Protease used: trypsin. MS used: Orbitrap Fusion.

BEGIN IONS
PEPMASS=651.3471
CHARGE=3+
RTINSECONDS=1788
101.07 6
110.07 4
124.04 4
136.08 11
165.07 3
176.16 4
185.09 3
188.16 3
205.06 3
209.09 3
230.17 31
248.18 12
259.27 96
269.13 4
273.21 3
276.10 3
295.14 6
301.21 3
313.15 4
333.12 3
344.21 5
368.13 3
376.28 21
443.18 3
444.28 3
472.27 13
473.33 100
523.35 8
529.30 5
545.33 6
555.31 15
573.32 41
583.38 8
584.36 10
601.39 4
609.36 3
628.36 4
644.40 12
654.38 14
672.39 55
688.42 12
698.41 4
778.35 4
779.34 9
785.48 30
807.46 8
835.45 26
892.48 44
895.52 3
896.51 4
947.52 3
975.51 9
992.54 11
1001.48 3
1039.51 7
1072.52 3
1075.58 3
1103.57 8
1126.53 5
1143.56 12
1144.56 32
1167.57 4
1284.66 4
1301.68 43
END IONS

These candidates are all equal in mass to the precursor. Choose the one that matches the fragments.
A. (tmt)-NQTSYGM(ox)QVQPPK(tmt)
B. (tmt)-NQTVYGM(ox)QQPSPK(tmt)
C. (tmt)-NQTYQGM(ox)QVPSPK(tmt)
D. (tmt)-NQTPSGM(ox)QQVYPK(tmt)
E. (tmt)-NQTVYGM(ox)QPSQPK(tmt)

E ((tmt)-NQTVYGM(ox)QPSQPK(tmt)). Matches among the b and y ions: 5 for A, 11 for B, 5 for C, 5 for D and 13 for E.

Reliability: high
Identified fragments: 376.28 y1; 473.33 y2; 601.39 y3; 688.42 y4; 785.48 y5; 344.21 b1; 472.27 b2; 573.32 b3; 672.39 b4; 835.45 b5; 892.48 b6; 1039.51 b7; 1167.57 b8; 583.38 y3-H2O; 584.36 y3-NH3; 895.52 y6-H2O; 896.51 y6-NH3; 555.31 b3-H2O; 654.38 b4-H2O; 975.51 b7-CH4SO; 1103.57 b8-CH4SO; 444.28 a2; 545.33 a3; 644.40 a4; 807.46 a5; 185.09 int(PS); 205.06 int(GM(ox)); 276.10 int(M(ox)Q); 295.14 int(QPS-H2O); 313.15 int(QPS); 333.12 int(GM(ox)Q); 368.13 int(YGM(ox)); 101.07 imm. Q; 136.08 imm. Y; 230.17 tag ion